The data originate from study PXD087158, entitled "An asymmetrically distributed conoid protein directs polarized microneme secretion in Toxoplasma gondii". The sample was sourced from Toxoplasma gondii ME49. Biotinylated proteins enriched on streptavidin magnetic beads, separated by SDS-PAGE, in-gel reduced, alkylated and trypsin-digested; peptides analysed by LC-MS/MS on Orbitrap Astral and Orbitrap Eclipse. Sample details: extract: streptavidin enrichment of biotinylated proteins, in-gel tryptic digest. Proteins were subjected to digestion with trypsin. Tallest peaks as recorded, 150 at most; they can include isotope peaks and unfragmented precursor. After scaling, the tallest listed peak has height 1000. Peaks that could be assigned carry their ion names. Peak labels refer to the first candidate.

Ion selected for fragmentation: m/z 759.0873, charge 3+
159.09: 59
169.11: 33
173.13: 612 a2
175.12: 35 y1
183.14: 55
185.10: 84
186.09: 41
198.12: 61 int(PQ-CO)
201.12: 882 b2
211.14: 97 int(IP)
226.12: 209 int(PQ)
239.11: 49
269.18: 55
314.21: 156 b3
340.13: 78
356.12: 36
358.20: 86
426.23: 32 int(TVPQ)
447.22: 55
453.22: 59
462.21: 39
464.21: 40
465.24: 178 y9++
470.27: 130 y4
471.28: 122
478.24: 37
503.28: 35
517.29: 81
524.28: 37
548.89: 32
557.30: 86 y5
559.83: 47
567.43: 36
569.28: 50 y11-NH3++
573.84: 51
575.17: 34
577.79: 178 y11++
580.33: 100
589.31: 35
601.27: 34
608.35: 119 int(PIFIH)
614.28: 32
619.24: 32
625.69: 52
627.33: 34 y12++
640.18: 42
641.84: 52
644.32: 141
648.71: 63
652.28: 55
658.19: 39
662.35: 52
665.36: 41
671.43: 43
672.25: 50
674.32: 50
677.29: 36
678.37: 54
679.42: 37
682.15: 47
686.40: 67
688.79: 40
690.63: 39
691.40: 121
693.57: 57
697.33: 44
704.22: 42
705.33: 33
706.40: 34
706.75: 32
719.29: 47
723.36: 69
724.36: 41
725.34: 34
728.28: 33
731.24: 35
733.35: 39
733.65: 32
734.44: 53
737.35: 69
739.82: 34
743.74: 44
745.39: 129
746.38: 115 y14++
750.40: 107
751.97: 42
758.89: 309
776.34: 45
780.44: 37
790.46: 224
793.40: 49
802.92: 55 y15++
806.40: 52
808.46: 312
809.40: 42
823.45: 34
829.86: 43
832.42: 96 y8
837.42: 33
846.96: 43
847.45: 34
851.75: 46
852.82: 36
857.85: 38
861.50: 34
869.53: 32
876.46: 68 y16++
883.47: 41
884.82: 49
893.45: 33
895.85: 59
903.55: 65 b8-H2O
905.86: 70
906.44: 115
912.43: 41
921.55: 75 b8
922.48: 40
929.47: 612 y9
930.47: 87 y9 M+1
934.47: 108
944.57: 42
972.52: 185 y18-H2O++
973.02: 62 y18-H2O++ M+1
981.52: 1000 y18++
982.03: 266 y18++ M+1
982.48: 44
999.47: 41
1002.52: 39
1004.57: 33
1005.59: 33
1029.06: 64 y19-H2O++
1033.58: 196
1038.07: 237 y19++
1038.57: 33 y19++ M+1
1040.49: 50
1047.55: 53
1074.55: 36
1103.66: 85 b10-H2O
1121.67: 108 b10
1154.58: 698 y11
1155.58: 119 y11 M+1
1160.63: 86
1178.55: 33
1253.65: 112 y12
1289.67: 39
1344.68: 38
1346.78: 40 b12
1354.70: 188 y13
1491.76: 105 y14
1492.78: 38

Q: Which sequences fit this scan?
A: TVIPIFIHTVPQPSTSSPPTR, 0.99

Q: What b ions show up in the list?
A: b2, b3, b8, b10 and b12.

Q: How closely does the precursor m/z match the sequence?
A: Since the calculated m/z is 759.0863, the error works out to +1.3 ppm.

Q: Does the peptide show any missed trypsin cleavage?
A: No site was missed.